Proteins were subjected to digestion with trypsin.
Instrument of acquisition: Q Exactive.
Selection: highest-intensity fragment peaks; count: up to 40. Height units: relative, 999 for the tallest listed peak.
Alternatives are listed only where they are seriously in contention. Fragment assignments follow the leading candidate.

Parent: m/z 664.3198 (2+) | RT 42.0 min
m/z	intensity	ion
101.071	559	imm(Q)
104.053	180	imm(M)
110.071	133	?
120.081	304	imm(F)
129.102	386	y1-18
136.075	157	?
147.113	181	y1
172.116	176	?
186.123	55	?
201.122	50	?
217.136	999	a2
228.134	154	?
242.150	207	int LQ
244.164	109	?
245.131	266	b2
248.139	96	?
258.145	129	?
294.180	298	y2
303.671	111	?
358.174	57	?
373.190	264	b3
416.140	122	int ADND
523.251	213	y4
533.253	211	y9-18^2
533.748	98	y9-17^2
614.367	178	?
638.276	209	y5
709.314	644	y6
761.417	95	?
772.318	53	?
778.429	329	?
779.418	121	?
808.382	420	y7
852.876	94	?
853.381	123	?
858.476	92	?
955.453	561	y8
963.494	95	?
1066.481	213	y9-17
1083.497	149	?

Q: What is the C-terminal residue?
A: K = lysine.

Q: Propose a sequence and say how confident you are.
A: MLQFVADNDFK
Assignment confidence: very strong, 99%

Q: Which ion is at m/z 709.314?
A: Ion: y6. m/z: 709.314. Corresponds to the last 6 residues (ADNDFK), charge 1+.